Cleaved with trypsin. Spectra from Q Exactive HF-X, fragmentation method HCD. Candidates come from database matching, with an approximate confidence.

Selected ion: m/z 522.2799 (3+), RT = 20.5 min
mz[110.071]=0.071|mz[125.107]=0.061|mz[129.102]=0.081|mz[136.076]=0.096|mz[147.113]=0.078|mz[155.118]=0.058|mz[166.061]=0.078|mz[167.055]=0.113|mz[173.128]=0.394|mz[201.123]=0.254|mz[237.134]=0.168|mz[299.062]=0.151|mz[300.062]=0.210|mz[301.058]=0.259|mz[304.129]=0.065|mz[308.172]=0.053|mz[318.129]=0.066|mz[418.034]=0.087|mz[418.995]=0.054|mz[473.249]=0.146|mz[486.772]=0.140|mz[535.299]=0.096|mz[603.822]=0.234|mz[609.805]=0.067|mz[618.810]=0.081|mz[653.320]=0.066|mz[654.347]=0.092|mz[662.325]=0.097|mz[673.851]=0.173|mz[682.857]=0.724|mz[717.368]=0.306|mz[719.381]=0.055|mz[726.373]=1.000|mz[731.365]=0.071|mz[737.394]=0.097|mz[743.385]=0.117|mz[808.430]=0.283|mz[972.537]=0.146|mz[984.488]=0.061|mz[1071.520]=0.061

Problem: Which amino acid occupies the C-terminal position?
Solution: Residue: lysine (K).

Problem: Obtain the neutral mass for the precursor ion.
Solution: 1563.818 Da, obtained as 3 × (m/z − 1.00728).

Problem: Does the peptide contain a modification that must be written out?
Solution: No modifications to list.

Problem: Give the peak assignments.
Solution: 110.071 -> imm(H), 129.102 -> y1-H2O, 136.076 -> imm(Y), 147.113 -> y1, 173.128 -> a2, 201.123 -> b2, 486.772 -> y9²⁺, 535.299 -> y5, 603.822 -> y11²⁺, 654.347 -> y12²⁺, 673.851 -> y13-H2O²⁺, 682.857 -> y13²⁺, 717.368 -> y14-H2O²⁺, 719.381 -> y7, 726.373 -> y14²⁺, 972.537 -> y9

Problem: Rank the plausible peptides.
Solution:
1. LSGTYAPRPSPGPHK, confident, 99%

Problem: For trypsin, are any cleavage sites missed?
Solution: Missed sites: 0.

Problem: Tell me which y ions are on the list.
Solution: y1, y5, y7, y9, y11, y12, y13 and y14.

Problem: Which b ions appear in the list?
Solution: b2.